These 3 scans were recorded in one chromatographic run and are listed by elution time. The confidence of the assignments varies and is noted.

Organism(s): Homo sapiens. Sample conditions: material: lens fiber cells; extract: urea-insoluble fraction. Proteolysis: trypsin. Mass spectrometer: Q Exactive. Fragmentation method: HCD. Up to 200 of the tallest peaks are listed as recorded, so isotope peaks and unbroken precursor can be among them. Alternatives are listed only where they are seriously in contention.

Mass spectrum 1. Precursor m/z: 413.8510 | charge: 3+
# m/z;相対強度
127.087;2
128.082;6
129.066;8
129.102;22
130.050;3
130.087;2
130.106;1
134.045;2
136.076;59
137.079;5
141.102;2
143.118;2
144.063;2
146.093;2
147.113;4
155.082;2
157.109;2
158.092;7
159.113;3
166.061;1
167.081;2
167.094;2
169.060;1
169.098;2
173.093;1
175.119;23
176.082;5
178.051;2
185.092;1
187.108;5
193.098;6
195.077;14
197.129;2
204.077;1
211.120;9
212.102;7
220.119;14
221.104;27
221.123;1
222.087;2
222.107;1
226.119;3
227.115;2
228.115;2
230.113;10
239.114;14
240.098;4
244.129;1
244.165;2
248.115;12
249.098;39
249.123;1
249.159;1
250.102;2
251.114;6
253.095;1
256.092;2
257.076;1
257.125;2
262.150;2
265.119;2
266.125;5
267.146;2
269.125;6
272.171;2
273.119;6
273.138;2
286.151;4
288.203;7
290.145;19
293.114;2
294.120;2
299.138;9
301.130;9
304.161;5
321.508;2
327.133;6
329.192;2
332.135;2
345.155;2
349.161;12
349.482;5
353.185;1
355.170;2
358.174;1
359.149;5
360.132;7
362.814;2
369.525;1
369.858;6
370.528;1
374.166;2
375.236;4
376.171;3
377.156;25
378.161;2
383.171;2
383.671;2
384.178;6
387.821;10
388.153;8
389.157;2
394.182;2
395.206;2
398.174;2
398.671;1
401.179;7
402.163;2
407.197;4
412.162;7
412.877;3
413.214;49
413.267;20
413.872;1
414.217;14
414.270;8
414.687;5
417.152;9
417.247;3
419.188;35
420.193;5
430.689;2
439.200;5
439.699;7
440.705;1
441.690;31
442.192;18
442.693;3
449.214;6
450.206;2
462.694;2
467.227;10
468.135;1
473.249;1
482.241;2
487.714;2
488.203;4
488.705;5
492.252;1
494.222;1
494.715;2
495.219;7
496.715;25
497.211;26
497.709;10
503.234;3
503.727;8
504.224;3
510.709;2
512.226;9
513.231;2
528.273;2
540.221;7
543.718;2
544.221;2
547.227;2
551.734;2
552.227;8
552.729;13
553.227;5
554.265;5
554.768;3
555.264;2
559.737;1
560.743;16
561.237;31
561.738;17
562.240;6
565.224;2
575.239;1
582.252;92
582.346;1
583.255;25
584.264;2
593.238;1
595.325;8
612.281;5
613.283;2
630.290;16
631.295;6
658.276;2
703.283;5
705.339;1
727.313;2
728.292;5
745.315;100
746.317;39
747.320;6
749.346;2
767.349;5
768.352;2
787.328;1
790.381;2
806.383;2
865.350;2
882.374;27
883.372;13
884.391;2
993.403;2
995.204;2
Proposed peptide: TQQHYYERD (near certain, 99%)
Calculated monoisotopic mass: 1238.5316 Da
Species: Homo sapiens
Measured neutral mass: 1238.531 Da
Fragment ions:
y1+: 134.045
imm Y: 136.076
imm Y M+1: 137.079
b2-H2O+: 212.102
b2+: 230.113
b4-H2O++: 239.114
int QQ: 257.125
int YE-CO: 265.119
int QH: 266.125
y2-NH3+: 273.119
int ER: 286.151
y2+: 290.145
int YE: 293.114
int YY-CO: 299.138
int HY: 301.130
int YY: 327.133
b3+: 358.174
int QQH: 394.182
y3-H2O+: 401.179
y3-NH3+: 402.163
y3+: 419.188
y3+ M+1: 420.193
y6++: 441.690
y6++ M+1: 442.192
y6++ M+2: 442.693
int YER: 449.214
y7-H2O++: 496.715
y7-NH3++: 497.211
y7-NH3++ M+1: 497.709
y8-H2O++: 560.743
y8-NH3++: 561.237
y8-NH3++ M+1: 561.738
y8-NH3++ M+2: 562.240
y4-NH3+: 565.224
y4+: 582.252
y4+ M+1: 583.255
y4+ M+2: 584.264
int HYYE: 593.238
int YYER: 612.281
int YYER M+1: 613.283
y5-NH3+: 728.292
y5+: 745.315
y5+ M+1: 746.317
y5+ M+2: 747.320
y6-NH3+: 865.350
y6+: 882.374
y6+ M+1: 883.372
y7-NH3+: 993.403

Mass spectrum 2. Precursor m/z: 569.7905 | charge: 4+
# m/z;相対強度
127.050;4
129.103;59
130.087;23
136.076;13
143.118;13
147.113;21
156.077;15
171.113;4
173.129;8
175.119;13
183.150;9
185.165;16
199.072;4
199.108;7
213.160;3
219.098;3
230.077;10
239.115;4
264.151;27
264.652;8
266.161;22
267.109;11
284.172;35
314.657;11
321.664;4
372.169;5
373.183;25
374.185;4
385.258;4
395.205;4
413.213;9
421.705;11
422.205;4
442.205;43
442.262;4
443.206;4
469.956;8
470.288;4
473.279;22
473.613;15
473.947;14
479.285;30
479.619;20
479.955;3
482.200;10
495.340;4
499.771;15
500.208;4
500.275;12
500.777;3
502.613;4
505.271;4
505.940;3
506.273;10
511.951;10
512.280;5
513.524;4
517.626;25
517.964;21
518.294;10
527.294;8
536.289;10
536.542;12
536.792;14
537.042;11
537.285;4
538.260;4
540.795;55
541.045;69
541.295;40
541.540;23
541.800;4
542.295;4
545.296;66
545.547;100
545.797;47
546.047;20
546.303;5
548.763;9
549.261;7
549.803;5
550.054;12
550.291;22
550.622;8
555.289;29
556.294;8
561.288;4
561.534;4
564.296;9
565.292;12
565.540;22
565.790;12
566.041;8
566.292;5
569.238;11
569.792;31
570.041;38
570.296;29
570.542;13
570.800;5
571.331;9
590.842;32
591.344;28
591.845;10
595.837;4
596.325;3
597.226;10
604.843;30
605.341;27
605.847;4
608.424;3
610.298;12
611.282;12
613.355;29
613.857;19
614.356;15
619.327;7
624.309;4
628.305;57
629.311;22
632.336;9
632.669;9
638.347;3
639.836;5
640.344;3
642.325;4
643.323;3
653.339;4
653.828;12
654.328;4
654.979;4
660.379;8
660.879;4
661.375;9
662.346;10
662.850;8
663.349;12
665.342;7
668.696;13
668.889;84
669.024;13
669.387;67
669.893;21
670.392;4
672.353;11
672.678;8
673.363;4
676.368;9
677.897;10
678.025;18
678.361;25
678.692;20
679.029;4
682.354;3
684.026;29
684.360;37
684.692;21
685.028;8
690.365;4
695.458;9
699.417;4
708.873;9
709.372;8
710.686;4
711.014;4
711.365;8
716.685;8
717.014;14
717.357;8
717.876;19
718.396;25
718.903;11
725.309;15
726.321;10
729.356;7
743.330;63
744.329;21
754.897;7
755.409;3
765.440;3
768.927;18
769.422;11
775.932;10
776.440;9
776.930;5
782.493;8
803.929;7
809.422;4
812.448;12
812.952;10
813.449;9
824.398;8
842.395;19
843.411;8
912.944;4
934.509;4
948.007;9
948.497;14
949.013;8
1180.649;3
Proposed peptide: RTDS(+79.97)LSSLRPIKVDSQEHK (very likely, 90%)
Calculated monoisotopic mass: 2275.1322 Da
Species: Homo sapiens
Measured neutral mass: 2275.133 Da
Fragment ions:
y1-H2O+: 129.103
y1-NH3+: 130.087
y1+: 147.113
int EH-CO: 239.115
y2-H2O+: 266.161
int EH: 267.109
y2+: 284.172
y5++: 314.657
b6-H3PO4++: 321.664
y6++: 372.169
b3+: 373.183
b3+ M+1: 374.185
y3-H2O+: 395.205
y3+: 413.213
y7++: 421.705
y7++ M+1: 422.205
b4-H3PO4+: 442.205
b4-H3PO4+ M+1: 443.206
int SQEH: 482.200
int RPIK: 495.340
b9-H3PO4++: 499.771
b9-H3PO4++ M+1: 500.275
b9-H3PO4++ M+2: 500.777
p-H3PO4++++: 545.296
p-H3PO4++++ M+1: 545.547
p-H3PO4++++ M+2: 545.797
p-H3PO4++++ M+3: 546.047
b9++: 548.763
b9++ M+1: 549.261
b14+++: 550.291
b14+++ M+1: 550.622
b5-H3PO4+: 555.289
b5-H3PO4+ M+1: 556.294
p-H2O++++: 565.292
p-NH3++++: 565.540
p-NH3++++ M+1: 565.790
p-NH3++++ M+2: 566.041
p-NH3++++ M+3: 566.292
p++++: 569.792
p++++ M+1: 570.041
p++++ M+2: 570.296
p++++ M+3: 570.542
b11-H3PO4++: 604.843
b11-H3PO4++ M+1: 605.341
b11-H3PO4++ M+2: 605.847
y5-H2O+: 610.298
y5-NH3+: 611.282
y5+: 628.305
y5+ M+1: 629.311
b6-H3PO4+: 642.325
b6-H3PO4+ M+1: 643.323
b11++: 653.828
b11++ M+1: 654.328
b12-H3PO4++: 668.889
b12-H3PO4++ M+1: 669.387
b12-H3PO4++ M+2: 669.893
b12-H3PO4++ M+3: 670.392
b12-H2O++: 708.873
b12-H2O++ M+1: 709.372
b18+++: 710.686
b12++: 717.876
b7-H3PO4+: 729.356
y6+: 743.330
y6+ M+1: 744.329
y13++: 768.927
y13++ M+1: 769.422
b14-H3PO4++: 775.932
b14-H3PO4++ M+1: 776.440
y14-NH3++: 803.929
y14++: 812.448
y14++ M+1: 812.952
y14++ M+2: 813.449
y7-H2O+: 824.398
y7+: 842.395
b17-H3PO4++: 948.007

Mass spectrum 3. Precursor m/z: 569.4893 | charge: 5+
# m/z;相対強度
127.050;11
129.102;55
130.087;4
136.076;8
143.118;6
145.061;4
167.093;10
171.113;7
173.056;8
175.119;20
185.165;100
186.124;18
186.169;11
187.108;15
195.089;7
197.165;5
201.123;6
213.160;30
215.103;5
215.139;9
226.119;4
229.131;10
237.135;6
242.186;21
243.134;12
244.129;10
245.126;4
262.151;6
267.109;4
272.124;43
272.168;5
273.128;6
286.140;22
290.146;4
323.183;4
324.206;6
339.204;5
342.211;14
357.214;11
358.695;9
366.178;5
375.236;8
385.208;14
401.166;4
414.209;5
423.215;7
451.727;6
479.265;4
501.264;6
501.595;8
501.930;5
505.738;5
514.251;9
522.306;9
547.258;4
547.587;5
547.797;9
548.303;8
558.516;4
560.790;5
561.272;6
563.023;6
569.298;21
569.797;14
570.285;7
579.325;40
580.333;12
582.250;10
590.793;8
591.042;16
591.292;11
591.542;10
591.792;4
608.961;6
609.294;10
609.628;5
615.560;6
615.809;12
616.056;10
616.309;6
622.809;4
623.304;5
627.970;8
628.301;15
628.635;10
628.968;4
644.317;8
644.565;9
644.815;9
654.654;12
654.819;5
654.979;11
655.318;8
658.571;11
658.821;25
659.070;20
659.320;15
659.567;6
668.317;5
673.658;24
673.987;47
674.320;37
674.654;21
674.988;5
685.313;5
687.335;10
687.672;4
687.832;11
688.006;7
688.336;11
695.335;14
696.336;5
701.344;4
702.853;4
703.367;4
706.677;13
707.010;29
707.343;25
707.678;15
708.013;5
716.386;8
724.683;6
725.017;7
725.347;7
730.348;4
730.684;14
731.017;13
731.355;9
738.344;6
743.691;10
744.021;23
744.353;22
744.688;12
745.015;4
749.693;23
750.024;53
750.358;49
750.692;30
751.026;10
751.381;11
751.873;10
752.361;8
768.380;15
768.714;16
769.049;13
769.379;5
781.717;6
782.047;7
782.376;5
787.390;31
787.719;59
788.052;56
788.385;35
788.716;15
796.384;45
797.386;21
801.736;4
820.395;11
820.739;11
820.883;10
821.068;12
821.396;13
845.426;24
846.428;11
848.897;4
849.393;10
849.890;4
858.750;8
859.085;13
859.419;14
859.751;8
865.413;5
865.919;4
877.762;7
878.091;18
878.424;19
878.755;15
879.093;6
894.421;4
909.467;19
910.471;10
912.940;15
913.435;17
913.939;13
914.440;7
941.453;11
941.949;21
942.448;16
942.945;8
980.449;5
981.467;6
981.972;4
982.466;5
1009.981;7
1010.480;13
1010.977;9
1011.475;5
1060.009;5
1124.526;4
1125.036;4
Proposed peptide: VLGDVIEVH(+57.02)GKHEERQDEHGFISR (long shot, 25%); alternatively VLGDVIEVHGKH(+57.02)EERQDEHGFISR (long shot, 25%); alternatively VLGDVIEVHGK(+57.02)HEERQDEHGFISR (long shot, 10%)
These differ only in where the modification sits.
Measured neutral mass: 2842.410 Da
Fragment ions (first sequence):
y1+: 175.119
a2+: 185.165
a2+ M+1: 186.169
b2+: 213.160
a3+: 242.186
y2-NH3+: 245.126
y2+: 262.151
int GDV: 272.124
int GDV M+1: 273.128
int LGD: 286.140
int GKH: 323.183
a4+: 357.214
y6++: 358.695
y3+: 375.236
b4+: 385.208
y7-H2O++: 414.209
y7++: 423.215
y4+: 522.306
y13+++: 547.258
y5+: 579.325
y5+ M+1: 580.333
y15+++: 608.961
y15+++ M+1: 609.294
y15+++ M+2: 609.628
y10++: 622.809
y16+++: 673.658
y16+++ M+1: 673.987
y16+++ M+2: 674.320
y16+++ M+3: 674.654
y11++: 687.335
y11++ M+1: 687.832
y11++ M+2: 688.336
y17+++: 706.677
y17+++ M+1: 707.010
y17+++ M+2: 707.343
y17+++ M+3: 707.678
y6+: 716.386
y18+++: 749.693
y18+++ M+1: 750.024
y18+++ M+2: 750.358
y18+++ M+3: 750.692
y19+++: 787.390
y19+++ M+1: 787.719
y19+++ M+2: 788.052
y19+++ M+3: 788.385
y7+: 845.426
y7+ M+1: 846.428
y21+++: 858.750
y21+++ M+1: 859.085
y21+++ M+2: 859.419
y21+++ M+3: 859.751
y22+++: 877.762
y22+++ M+1: 878.091
y22+++ M+2: 878.424
y22+++ M+3: 878.755
y15++: 912.940
y15++ M+1: 913.435
y15++ M+2: 913.939
y15++ M+3: 914.440
y16++: 1009.981
y16++ M+1: 1010.480
y16++ M+2: 1010.977
y16++ M+3: 1011.475